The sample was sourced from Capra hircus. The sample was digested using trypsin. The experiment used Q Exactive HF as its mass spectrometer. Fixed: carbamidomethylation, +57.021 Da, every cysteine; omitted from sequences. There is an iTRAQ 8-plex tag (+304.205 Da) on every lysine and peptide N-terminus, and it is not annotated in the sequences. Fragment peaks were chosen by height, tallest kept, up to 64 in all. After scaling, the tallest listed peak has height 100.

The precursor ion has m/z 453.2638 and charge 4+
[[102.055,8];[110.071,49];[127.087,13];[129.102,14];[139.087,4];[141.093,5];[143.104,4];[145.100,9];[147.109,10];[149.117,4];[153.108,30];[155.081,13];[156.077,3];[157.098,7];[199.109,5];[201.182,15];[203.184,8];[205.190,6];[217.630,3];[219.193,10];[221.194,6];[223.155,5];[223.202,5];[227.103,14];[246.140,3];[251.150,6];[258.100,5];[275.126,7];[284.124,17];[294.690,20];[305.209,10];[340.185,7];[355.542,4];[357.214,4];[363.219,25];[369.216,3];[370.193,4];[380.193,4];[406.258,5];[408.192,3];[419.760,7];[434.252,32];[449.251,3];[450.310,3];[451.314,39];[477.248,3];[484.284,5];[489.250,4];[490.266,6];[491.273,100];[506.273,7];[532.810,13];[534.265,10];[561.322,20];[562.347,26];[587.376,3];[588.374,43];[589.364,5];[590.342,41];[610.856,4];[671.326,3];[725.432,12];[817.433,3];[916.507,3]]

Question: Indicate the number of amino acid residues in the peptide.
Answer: A total of 11 residues.

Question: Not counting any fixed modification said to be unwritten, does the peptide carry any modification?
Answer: None to report.

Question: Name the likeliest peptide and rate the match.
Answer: EGVVGPELHHK
Conf.: 99%
Other candidates: none

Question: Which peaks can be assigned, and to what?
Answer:
  491.273 b2
  110.071 H immonium
  588.374 y2
  590.342 b3
  451.314 y1
  434.252 b1
  562.347 a3
  363.219 y3^2
  294.690 y2^2
  561.322 y7^2
  284.124 int(GPE)
  227.103 int(PE)
  129.102 int(GV-CO)
  155.081 int(GP)
  532.810 y6^2
  127.087 int(GP-CO)
  725.432 y3
  305.209 whole tag
  102.055 E immonium
  419.760 y4^2
  275.126 int(HH)
  157.098 int(GV)
  340.185 int(PEL)
  251.150 int(LH)
  199.109 int(PE-CO)
  223.155 int(LH-CO)
  484.284 y5^2
  406.258 a1
  610.856 y8^2
  380.193 int(ELH)
  355.542 y6^3

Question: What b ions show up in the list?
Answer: b1, b2 and b3.

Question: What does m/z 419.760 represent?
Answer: Identity of m/z 419.760: y4^2 - the last 4 residues (LHHK), charge 2+.

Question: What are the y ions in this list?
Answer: y1, y2, y3, y4, y5, y6, y7 and y8.